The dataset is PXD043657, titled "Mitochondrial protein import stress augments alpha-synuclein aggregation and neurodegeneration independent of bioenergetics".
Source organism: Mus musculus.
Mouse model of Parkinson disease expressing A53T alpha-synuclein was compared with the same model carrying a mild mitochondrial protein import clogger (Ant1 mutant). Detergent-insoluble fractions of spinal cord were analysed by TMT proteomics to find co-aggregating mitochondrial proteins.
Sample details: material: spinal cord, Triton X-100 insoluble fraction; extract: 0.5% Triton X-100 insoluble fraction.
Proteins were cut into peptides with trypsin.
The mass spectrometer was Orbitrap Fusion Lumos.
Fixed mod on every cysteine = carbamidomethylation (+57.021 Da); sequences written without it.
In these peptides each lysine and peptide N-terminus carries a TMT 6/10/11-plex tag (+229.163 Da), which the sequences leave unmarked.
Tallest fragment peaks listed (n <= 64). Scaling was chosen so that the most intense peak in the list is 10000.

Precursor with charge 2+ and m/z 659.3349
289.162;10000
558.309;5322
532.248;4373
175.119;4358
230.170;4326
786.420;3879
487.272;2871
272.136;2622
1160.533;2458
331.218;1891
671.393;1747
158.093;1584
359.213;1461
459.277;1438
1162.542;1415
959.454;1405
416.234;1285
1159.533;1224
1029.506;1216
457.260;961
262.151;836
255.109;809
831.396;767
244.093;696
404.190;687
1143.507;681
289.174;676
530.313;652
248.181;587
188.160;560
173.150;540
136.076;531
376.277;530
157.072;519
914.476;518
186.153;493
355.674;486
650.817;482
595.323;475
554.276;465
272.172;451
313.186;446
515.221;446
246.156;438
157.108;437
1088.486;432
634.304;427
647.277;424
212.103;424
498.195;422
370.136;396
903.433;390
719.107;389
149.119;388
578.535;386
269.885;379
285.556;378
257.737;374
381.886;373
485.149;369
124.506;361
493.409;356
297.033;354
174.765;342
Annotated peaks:
175.119 y1
289.162 y2
404.190 y3
532.248 y4
647.277 y5
831.396 y7
959.454 y9
359.213 b1
416.234 b2
487.272 b3
558.309 b4
671.393 b5
786.420 b6
914.476 b7
1029.506 b8
157.108 y1-H2O
158.093 y1-NH3
272.136 y2-NH3
515.221 y4-NH3
331.218 a1
459.277 a3
530.313 a4
650.817 parent-NH3++
244.093 internal DQ
313.186 internal GAAL
230.170 intact tag
Candidate sequences:
1) EGAALDQDNR, 99%
Chemical formula: C50[13C]4H89N16[15N]O21
Calculated mass: 1316.6523 Da
Error: +2.2 ppm
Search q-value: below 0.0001
Protein match: Microtubule-associated protein 1A (Map1a, Q9QYR6)
Position in protein: 1533-1542
Taxon: Mus musculus
Measured neutral mass: 1316.655 Da